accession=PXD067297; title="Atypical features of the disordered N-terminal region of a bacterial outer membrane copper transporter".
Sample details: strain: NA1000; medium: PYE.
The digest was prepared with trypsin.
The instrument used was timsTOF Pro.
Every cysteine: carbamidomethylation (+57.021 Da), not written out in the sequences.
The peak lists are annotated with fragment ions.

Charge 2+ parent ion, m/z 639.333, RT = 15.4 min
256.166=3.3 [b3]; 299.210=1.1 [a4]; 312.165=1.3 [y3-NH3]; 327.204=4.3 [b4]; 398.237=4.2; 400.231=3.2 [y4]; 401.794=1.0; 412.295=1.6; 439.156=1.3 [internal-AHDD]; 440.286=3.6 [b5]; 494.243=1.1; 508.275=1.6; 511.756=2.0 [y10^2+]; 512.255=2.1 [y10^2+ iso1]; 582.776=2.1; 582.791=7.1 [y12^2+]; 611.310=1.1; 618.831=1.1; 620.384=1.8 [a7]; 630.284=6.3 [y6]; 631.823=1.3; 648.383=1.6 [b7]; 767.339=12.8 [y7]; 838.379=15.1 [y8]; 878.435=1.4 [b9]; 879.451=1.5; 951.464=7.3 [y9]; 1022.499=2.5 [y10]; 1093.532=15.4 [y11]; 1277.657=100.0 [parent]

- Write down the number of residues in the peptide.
  Peptide length = 13 residues.

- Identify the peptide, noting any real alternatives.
  IAAALAHDDAGPR
Confidence in the match: very high

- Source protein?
  FtsZ-localized protein C (fzlC, A0A0H3C3S1), residues 310 to 322.